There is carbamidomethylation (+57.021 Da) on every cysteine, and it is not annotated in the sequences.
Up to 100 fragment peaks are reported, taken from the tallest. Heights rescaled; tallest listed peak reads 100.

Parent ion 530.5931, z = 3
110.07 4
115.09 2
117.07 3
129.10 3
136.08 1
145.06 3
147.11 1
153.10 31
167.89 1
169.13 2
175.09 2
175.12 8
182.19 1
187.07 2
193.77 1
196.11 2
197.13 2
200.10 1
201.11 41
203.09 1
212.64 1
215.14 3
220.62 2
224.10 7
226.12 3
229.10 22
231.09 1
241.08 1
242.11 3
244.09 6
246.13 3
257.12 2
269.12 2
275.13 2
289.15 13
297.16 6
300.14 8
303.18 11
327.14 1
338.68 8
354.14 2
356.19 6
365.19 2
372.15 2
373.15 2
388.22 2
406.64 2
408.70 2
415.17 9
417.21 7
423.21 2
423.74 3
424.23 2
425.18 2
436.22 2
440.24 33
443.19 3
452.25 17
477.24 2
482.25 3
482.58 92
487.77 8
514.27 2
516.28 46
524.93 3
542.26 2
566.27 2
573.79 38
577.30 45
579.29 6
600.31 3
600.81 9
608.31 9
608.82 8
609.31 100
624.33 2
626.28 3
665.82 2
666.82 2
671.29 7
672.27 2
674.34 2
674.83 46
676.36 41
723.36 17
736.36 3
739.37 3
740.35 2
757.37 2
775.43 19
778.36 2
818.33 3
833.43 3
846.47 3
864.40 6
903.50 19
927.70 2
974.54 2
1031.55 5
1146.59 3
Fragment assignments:
- immonium H, 110.07
- a2, 117.07
- b2, 145.06
- int MA-CO, 175.09
- y1, 175.12
- int AN(+0.98), 187.07
- int AGA, 200.10
- int PM-CO, 201.11
- int MA, 203.09
- y3^2, 220.62
- b3-H2O, 224.10
- int PM, 229.10
- b3, 242.11
- int AN(+0.98)G, 244.09
- int GAGA, 257.12
- int HH, 275.13
- y4^2, 289.15
- int PMA, 300.14
- y2, 303.18
- y5^2, 338.68
- b4, 373.15
- y6^2, 388.22
- int PMAN(+0.98), 415.17
- y3-NH3, 423.21
- y7^2, 423.74
- y3, 440.24
- y8^2, 452.25
- y14^3, 482.58
- y9^2, 487.77
- y10^2, 516.28
- y11^2, 573.79
- y4, 577.30
- y12^2, 609.31
- y13^2, 674.83
- y5, 676.36
- y14^2, 723.36
- y6, 775.43
- y7, 846.47
- y8, 903.50
- y10, 1031.55
- y11, 1146.59
Possible sequences:
* GSPMAN(+0.98)GAGAVVHHQR | 99%
Modifications: deamidation on N6; Monoisotopic mass: 1588.7529 Da; Precursor error: +2.9 ppm; Matched intensity: 78%; Cleavages seen: 14 of 15; Source protein: Epsin-3 (EPN3, Q9H201); Position in protein: 263-278; Precursor neutral mass: 1588.757 Da

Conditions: The sample material stems from Homo sapiens. Peptides were fragmented with HCD.